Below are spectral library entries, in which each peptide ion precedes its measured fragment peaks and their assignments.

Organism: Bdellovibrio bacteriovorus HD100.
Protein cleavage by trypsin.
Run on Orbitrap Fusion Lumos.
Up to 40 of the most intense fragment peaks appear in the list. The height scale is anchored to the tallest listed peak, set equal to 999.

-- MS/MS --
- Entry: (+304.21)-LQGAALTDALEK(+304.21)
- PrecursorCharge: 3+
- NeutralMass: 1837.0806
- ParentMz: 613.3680
217.081  57 "int TD"
226.811  47
226.826  155
230.169  46
268.165  42
288.117  62 "int TDA"
302.192  103
305.214  61 "cleaved tag"
337.710  330
356.069  95
357.066  96
373.229  260
388.286  57
401.201  48 "int ALTD"
404.282  31
418.298  131 "b1"
429.771  56
451.319  527 "y1"
471.289  81
480.294  76
528.801  83
546.354  81 "b2"
551.350  44
562.351  117 "y2-H2O"
579.364  33
580.361  642 "y2"
603.376  280 "b3"
646.418  54 "a4"
674.413  455 "b4"
680.392  43
693.444  233 "y3"
717.458  55 "a5"
744.447  42
745.450  999 "b5"
764.480  94 "y4"
858.533  151 "b6"
879.513  76 "y5"
980.554  64 "y6"
1074.611  81 "b8"
1145.642  55 "b9"
Conf.: 99%